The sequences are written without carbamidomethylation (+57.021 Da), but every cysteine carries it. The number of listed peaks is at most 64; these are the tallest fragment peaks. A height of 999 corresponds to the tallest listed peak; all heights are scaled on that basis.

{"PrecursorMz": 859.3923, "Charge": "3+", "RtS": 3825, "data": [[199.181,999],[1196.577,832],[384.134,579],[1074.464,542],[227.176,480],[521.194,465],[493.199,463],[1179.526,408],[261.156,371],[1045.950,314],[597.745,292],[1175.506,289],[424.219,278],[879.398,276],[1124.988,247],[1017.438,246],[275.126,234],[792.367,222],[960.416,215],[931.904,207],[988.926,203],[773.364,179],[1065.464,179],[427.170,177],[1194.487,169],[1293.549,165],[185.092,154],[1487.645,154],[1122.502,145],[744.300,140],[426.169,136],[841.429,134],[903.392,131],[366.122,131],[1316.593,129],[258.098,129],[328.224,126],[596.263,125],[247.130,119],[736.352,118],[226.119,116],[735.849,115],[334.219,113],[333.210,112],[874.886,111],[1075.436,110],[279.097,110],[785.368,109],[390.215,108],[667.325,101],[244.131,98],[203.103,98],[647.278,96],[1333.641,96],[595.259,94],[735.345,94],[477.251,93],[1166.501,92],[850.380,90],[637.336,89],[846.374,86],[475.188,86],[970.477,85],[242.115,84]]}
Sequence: IITTGGGGGGGGGFGGGHGGWSGGGGSSGWK
Reliability: firm
Elemental formula: C110H158N36O37
Monoisotopic mass: 2575.1589 Da
Error: -1.5 ppm
Bonds covered: 20 of 30
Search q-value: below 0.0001
Protein match: Putative cuticle protein (BmorCPG15, C0H6E2)
Organism: Bombyx mori
Marked peaks: a_2 = 199.181, y_27 2+ = 1074.464, b_2 = 227.176, y_13 = 1179.526, y_26 2+ = 1045.950, y_29 2+ = 1175.506, y_10 = 879.398, y_28 2+ = 1124.988, y_25 2+ = 1017.438, y_9 = 792.367, y_23 2+ = 960.416, y_22 2+ = 931.904, y_24 2+ = 988.926, internal TT-H2O = 185.092, y_17 = 1487.645, y_12 = 1122.502, y_21 2+ = 903.392, y_14 = 1316.593, b_3 = 328.224, y_20 2+ = 874.886, y_3 = 390.215, internal TT = 203.103, y_8 = 735.345, y_4 = 477.251, y_29-H2O 2+ = 1166.501, y_19 2+ = 846.374

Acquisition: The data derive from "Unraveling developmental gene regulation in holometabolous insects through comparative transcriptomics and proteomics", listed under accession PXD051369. The sample was taken from Bombyx mori. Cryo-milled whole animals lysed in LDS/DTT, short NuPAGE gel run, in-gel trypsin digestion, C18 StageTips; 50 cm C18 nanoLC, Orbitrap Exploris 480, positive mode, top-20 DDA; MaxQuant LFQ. Conditions of this sample: material: whole animal; time: pupa, day 3 post-pupation; stage: pupa. Proteins were subjected to digestion with trypsin. The instrument in this experiment was Orbitrap Exploris 480; ions were fragmented by HCD.